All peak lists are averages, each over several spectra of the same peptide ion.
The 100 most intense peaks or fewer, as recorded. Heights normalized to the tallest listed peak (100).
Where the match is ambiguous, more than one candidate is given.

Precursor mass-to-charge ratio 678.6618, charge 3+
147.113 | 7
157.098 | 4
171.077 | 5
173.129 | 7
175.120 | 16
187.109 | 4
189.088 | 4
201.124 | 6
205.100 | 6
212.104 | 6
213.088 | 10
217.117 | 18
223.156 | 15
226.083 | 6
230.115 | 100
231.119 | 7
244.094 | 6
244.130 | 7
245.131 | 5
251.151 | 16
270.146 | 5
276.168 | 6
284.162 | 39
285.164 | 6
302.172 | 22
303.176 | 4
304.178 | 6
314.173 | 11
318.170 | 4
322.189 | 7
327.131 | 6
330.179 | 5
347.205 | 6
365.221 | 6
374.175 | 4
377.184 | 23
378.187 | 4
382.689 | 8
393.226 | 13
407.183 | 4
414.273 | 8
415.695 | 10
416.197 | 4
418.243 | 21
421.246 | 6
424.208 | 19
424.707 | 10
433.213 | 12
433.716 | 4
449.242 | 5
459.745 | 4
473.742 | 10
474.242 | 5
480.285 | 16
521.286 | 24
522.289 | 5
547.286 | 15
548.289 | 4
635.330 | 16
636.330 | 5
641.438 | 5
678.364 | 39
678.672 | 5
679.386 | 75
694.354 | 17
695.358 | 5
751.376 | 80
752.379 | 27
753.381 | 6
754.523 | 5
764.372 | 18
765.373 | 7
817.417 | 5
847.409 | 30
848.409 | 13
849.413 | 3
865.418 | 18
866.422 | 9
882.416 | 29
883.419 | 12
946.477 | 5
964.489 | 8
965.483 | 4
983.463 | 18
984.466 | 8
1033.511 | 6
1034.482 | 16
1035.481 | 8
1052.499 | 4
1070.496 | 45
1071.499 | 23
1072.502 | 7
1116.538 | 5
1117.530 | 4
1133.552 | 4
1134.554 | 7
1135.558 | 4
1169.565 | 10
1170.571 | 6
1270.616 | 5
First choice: HIAAQNETVSTMGFEAATR
Estimated probability: 0.99
Modifications: none
Monoisotopic mass: 2032.9636 Da
Matched intensity: 59%
Bonds covered: 17 of 18
Peaks accounted for: 175.120 is y1, 276.168 is y2, 347.205 is y3, 418.243 is y4, 547.286 is y5, 694.354 is y6, 751.376 is y7, 882.416 is y8, 983.463 is y9, 1070.496 is y10, 1169.565 is y11, 1270.616 is y12, 251.151 is b2, 322.189 is b3, 393.226 is b4, 521.286 is b5, 635.330 is b6, 318.170 is b6^2+, 764.372 is b7, 382.689 is b7^2+, 865.418 is b8, 433.213 is b8^2+, 964.489 is b9, 330.179 is y3-NH3, 304.178 is b3-H2O, 374.175 is b7-NH3^2+, 847.409 is b8-H2O, 424.208 is b8-H2O^2+, 946.477 is b9-H2O, 473.742 is b9-H2O^2+, 1033.511 is b10-H2O, 1134.554 is b11-H2O, 223.156 is a2, 678.672 is prec^3+, 171.077 is internal-ST-H2O, 173.129 is internal-TV-CO, 187.109 is internal-VS, 189.088 is internal-ST, 201.124 is internal-TV, 205.100 is internal-GF, 226.083 is internal-NE-H2O, 244.094 is internal-NE, 244.130 is internal-AAT, 424.707 is b8-H2O^2+ 13C, 433.716 is b8^2+ 13C, 474.242 is b9-H2O^2+ 13C, 522.289 is b5 13C, 548.289 is y5 13C, 636.330 is b6 13C, 695.358 is y6 13C, 752.379 is y7 13C, 753.381 is y7 13C2, 765.373 is b7 13C, 848.409 is b8-H2O 13C, 849.413 is b8-H2O 13C2, 866.422 is b8 13C, 883.419 is y8 13C, 965.483 is b9 13C, 984.466 is y9 13C, 1071.499 is y10 13C, 1072.502 is y10 13C2, 1135.558 is b11-H2O 13C, 1170.571 is y11 13C

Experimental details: Organism of origin: Escherichia coli. Which fragmentation method? HCD.